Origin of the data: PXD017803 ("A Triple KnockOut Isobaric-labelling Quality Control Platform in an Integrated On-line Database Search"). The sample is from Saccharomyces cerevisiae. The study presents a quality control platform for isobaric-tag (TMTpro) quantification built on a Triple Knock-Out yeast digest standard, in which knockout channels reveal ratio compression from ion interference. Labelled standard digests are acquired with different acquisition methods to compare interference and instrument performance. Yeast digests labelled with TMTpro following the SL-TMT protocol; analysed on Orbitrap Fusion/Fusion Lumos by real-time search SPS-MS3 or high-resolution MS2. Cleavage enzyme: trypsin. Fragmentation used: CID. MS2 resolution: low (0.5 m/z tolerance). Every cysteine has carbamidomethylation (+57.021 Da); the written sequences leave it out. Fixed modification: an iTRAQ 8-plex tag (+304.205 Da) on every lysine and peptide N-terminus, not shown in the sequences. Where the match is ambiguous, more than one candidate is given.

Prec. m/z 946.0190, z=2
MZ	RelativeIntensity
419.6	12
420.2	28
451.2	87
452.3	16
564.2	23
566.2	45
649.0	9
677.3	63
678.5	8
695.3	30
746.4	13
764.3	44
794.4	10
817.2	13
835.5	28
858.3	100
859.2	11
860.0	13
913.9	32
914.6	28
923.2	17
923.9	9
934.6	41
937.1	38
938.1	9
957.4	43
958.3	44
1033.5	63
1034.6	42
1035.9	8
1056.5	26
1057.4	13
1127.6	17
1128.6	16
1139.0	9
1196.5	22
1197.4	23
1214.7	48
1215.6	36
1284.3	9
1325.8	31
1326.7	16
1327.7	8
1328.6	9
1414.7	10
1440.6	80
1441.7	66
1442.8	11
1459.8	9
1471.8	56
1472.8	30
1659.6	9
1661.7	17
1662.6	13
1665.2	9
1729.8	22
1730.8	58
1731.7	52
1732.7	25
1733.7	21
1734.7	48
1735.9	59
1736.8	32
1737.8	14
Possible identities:
1. DGSISAVVYEDK	99%
Calculated monoisotopic mass: 1890.0196 Da; Precursor error: +2.0 ppm; Share of listed intensity explained: 63%; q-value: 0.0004; Protein: Fumarate reductase 1 (FRD1, P32614); Location: 170-181; Species: Saccharomyces cerevisiae; Precursor neutral mass: 1890.023 Da
Peak labels: [(451.2, "y1"), (566.2, "y2"), (695.3, "y3"), (858.3, "y4"), (957.4, "y5"), (1056.5, "y6"), (1127.6, "y7"), (1214.7, "y8"), (1414.7, "y10"), (1471.8, "y11"), (420.2, "b1"), (564.2, "b3"), (677.3, "b4"), (764.3, "b5"), (835.5, "b6"), (934.6, "b7"), (1033.5, "b8"), (1196.5, "b9"), (1325.8, "b10"), (1440.6, "b11"), (746.4, "b5-H2O"), (937.1, "p-H2O 2+"), (452.3, "y1 isotope"), (678.5, "b4 isotope"), (859.2, "y4 isotope"), (1034.6, "b8 isotope"), (1057.4, "y6 isotope"), (1215.6, "y8 isotope"), (1326.7, "b10 isotope"), (1441.7, "b11 isotope"), (1472.8, "y11 isotope")]